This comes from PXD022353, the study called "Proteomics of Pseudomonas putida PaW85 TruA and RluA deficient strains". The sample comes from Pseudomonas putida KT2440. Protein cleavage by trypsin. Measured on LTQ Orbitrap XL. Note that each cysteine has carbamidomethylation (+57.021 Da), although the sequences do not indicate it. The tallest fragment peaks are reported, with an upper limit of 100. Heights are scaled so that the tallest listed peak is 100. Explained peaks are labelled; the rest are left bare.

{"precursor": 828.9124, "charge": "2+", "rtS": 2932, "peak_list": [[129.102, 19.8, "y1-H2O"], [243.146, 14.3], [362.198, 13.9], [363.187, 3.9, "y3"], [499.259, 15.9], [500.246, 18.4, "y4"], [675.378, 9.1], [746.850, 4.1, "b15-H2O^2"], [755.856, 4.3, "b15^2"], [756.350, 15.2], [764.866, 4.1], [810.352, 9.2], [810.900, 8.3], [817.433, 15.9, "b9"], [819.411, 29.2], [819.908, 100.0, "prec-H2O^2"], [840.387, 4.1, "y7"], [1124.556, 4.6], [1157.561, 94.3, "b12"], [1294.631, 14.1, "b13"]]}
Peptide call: GGGVTFAARPQDHSQ(+0.98)K
Match confidence: 65%
Alternatives: something else 35%
Observed mass: 1655.810 Da